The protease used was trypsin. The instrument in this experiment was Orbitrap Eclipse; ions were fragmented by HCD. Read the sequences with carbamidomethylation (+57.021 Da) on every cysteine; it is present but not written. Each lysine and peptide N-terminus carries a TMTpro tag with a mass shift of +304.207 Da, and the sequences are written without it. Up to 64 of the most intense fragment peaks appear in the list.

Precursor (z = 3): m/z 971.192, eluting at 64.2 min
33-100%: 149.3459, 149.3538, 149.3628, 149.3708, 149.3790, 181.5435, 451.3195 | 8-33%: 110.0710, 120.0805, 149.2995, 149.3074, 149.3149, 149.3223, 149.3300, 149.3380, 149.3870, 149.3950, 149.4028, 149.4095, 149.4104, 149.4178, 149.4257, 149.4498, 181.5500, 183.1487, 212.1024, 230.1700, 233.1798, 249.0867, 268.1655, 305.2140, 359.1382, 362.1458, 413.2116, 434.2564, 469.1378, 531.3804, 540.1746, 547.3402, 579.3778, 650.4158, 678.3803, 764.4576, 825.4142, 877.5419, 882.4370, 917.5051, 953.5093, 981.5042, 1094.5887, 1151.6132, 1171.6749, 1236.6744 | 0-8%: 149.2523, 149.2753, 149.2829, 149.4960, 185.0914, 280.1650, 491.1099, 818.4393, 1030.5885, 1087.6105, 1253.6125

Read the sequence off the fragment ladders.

A precursor at m/z 971.192 with charge 3+ means a neutral mass of 2910.554 Da.

The y series goes from the C-terminus, and its starting value is water plus a proton (19.018):
y1 451.3195: +432.3017 = K(+304.21)
y2 579.3778: +128.0583 = Q
y3 650.4158: +71.0380 = A
y4 764.4576: +114.0418 = N
y5 877.5419: +113.0843 = L/I
The last y ion falls 2034.02 short of MH+, which corresponds to a gap that this step does not resolve

The b ladder begins at 1.007 (a proton) and is read from the N-terminus:
b1 434.2564: +433.2491 = E with the terminal +304.21
b2 547.3402: +113.0838 = L/I
b3 678.3803: +131.0401 = M
b4 825.4142: +147.0339 = M(+15.99)
b5 882.4370: +57.0228 = G
b6 981.5042: +99.0672 = V
b7 1094.5887: +113.0845 = L/I
b8 1151.6132: +57.0245 = G

Between the cleavages of b 1151.6132 and y 877.5419, by the precursor mass: 883.41 = a gap that this step does not resolve

These singly charged ions give only part of the sequence: ELMM[+15.9949]GVLG[883.41 Da]LNAQK. I and L are not distinguished.

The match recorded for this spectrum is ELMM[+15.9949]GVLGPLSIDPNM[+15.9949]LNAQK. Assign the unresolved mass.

883.41: PLSIDPNM[+15.9949], 883.411 by calculation
The whole peptide comes to 2910.551 Da, against 2910.554 measured.

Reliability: confident
Annotated peaks:
* 268.17 = internal-LGP
* 305.21 = intact tag
* 359.14 = internal-PNM[+15.9949]
* 434.26 = b1
* 451.32 = y1
* 547.34 = b2
* 579.38 = y2
* 650.42 = y3
* 678.38 = b3
* 764.46 = y4
* 818.44 = b5-CH4SO
* 825.41 = b4
* 877.54 = y5
* 882.44 = b5
* 917.51 = b6-CH4SO
* 953.51 = a6
* 981.50 = b6
* 1030.59 = b7-CH4SO
* 1087.61 = b8-CH4SO
* 1094.59 = b7
* 1151.61 = b8
* 1171.67 = y8-CH4SO